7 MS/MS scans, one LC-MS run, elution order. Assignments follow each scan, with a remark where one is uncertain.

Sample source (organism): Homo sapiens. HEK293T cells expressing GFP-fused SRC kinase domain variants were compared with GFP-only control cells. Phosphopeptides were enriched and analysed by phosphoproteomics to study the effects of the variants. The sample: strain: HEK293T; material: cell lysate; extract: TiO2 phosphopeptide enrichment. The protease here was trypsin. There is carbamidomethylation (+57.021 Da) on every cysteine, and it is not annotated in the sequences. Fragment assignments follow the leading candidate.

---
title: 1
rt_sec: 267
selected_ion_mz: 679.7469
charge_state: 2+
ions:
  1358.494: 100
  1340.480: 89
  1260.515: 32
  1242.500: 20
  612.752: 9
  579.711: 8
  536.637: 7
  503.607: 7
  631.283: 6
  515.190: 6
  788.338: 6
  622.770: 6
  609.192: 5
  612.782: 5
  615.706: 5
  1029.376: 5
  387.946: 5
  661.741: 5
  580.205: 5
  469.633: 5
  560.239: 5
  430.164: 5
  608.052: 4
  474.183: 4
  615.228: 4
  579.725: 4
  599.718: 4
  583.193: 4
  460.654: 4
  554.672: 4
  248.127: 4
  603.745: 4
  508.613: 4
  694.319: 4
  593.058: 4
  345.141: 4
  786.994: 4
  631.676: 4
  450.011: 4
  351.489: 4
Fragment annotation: 474.183 -> b5 | 515.190 -> y8^2 | 579.711 -> y9^2 | 615.228 -> y10^2 | 1029.376 -> y8 | 1358.494 -> parent
Shortlist:
- EAEGSS[+79.9663]AEY[+79.9663]KK (0.70)
- EAEGS[+79.9663]SAEY[+79.9663]KK (0.15)
- EAEGS[+79.9663]S[+79.9663]AEYKK (0.05)
The doubt is over which residue is modified.

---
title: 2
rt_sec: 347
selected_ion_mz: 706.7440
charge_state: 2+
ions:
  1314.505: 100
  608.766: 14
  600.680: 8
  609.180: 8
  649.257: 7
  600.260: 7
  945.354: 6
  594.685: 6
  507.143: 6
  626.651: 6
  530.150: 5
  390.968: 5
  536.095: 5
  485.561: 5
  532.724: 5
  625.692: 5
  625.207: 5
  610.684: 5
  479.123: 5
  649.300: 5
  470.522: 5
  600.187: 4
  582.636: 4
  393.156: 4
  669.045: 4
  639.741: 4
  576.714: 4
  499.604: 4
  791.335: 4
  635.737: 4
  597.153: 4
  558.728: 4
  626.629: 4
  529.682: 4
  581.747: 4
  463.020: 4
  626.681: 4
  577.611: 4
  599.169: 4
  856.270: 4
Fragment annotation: 625.207 -> y11^2 | 945.354 -> y9
Shortlist:
- YS[+79.9663]HSGSSS[+79.9663]PDTK (0.20)
- YS[+79.9663]HSGSSSPDT[+79.9663]K (0.15)
- YS[+79.9663]HSGSS[+79.9663]SPDTK (0.05)
- YS[+79.9663]HS[+79.9663]GSSSPDTK (0.05)
The doubt is over which residue is modified.

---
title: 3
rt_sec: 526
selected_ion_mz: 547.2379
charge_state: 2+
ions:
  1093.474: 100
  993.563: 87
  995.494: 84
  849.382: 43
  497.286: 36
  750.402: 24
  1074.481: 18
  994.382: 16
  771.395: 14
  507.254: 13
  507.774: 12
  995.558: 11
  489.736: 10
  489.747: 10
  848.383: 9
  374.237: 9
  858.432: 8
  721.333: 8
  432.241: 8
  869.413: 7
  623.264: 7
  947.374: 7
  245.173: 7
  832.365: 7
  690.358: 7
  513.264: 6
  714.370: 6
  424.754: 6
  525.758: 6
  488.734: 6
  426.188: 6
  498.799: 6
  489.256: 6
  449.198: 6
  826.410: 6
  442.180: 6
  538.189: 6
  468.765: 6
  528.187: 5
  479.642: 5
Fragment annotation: 374.237 -> y3 | 426.188 -> y8-H2O^2 | 714.370 -> y7-H3PO4 | 721.333 -> b8-H3PO4 | 771.395 -> y8-H3PO4 | 849.382 -> b9-H3PO4 | 858.432 -> y9-H3PO4 | 947.374 -> b9 | 1093.474 -> parent
Shortlist:
- HSGAS[+79.9663]AEVQK (0.65)
- HS[+79.9663]GASAEVQK (0.30)
The doubt is over which residue is modified.

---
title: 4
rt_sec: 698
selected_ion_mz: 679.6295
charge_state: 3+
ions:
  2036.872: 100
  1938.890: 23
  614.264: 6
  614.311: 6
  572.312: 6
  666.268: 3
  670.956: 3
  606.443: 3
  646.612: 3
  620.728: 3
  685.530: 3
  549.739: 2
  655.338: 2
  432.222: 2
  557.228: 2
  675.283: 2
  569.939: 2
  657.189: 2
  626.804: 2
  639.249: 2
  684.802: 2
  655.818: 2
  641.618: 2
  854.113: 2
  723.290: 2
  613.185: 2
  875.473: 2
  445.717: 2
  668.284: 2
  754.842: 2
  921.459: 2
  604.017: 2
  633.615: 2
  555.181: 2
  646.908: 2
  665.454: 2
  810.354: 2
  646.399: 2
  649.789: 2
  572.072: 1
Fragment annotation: 549.739 -> b9^2 | 572.312 -> y5 | 614.264 -> b10^2 | 649.789 -> b11^2 | 754.842 -> y13-H3PO4^2 | 810.354 -> y7 | 2036.872 -> parent
Shortlist:
- TTVEERKS[+79.9663]SEAS[+79.9663]PTAQR (0.40)
- TTVEERKSS[+79.9663]EAS[+79.9663]PTAQR (0.25)
- T[+79.9663]TVEERKSSEAS[+79.9663]PTAQR (0.15)
- TT[+79.9663]VEERKSSEAS[+79.9663]PTAQR (0.10)
The doubt is over which residue is modified.

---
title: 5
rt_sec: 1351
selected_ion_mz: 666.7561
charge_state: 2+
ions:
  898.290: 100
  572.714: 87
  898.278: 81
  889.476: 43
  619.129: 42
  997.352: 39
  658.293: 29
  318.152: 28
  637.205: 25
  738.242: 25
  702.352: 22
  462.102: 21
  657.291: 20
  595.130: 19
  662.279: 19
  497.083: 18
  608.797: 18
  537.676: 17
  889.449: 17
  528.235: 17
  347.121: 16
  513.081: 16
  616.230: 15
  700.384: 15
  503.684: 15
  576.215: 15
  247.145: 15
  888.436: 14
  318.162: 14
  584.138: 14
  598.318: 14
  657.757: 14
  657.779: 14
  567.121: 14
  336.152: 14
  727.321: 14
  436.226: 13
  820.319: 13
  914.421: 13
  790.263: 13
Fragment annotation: 336.152 -> b3 | 572.714 -> y8^2 | 616.230 -> y9^2 | 637.205 -> y4 | 898.278 -> y6 | 997.352 -> y7
Shortlist:
- TSFVCTY[+79.9663]CSK (0.98)
Modified residues: phosphorylation on Y7
Calculated monoisotopic mass: 1331.4927 Da
Error: +3.7 ppm
Backbone bonds with an ion: 5 of 9

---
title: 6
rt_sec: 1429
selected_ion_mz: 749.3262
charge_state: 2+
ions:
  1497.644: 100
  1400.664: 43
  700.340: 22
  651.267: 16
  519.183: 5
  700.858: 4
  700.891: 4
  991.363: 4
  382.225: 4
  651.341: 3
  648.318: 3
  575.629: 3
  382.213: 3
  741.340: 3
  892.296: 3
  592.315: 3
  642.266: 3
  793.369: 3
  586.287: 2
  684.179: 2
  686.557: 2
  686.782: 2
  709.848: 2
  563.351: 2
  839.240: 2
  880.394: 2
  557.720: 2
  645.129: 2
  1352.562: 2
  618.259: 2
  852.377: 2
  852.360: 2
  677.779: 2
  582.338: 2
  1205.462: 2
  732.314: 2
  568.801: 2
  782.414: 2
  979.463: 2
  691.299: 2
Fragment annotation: 519.183 -> y3 | 618.259 -> y4 | 700.340 -> parent-H3PO4^2 | 782.414 -> b7-H3PO4 | 793.369 -> b6 | 880.394 -> b7 | 979.463 -> b8 | 1205.462 -> b9-NH3 | 1497.644 -> parent
Shortlist:
- RLIS[+79.9663]ENSVY[+79.9663]EK (0.85)
Modified residues: phosphorylation on S4 and phosphorylation on Y9
Calculated monoisotopic mass: 1496.6313 Da
Error: +4.3 ppm
Backbone bonds with an ion: 3 of 10

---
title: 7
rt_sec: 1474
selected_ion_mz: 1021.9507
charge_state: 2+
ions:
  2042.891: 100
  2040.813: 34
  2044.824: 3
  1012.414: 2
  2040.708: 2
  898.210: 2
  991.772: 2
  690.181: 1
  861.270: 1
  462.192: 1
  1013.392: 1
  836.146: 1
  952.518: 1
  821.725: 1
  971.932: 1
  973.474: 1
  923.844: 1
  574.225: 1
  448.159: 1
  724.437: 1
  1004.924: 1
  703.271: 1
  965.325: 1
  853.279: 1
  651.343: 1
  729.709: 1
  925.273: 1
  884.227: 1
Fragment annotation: 462.192 -> b4 | 724.437 -> y6 | 2042.891 -> parent
Shortlist:
- FQGEYGS[+79.9663]DPEERPPNLK (0.30)
- FQGEY[+79.9663]GSDPEERPPNLK (0.30)
The doubt is over which residue is modified.